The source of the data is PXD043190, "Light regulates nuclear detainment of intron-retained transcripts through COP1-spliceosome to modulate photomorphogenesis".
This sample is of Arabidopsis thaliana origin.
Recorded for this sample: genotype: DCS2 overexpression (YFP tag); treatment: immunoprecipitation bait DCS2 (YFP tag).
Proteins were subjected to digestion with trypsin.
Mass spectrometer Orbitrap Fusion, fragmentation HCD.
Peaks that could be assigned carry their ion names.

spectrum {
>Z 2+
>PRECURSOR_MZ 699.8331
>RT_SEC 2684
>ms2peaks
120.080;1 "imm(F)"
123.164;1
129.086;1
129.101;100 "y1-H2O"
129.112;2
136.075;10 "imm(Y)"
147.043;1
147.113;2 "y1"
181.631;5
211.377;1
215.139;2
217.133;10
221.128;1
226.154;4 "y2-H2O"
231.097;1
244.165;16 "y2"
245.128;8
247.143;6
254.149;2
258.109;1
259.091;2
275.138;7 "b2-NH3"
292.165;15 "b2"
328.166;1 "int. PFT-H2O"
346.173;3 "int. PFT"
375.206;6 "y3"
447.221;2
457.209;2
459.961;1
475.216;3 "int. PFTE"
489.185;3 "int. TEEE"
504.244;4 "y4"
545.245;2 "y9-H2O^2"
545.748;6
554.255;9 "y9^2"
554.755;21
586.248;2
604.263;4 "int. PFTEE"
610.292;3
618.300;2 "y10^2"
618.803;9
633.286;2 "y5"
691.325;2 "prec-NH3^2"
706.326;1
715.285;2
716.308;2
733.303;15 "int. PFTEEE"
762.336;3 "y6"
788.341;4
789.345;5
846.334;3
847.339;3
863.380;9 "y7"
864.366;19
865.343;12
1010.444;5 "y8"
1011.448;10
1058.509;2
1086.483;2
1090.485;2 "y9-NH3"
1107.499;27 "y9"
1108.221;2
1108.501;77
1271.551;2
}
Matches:
  YKPFTEEEMPK (almost certain, 99%)
Elemental formula: C64H95N13O20S
Monoisotopic mass: 1397.6537 Da
Precursor error: -1.5 ppm
Explained intensity: 52%
Cleavages seen: 10 of 10
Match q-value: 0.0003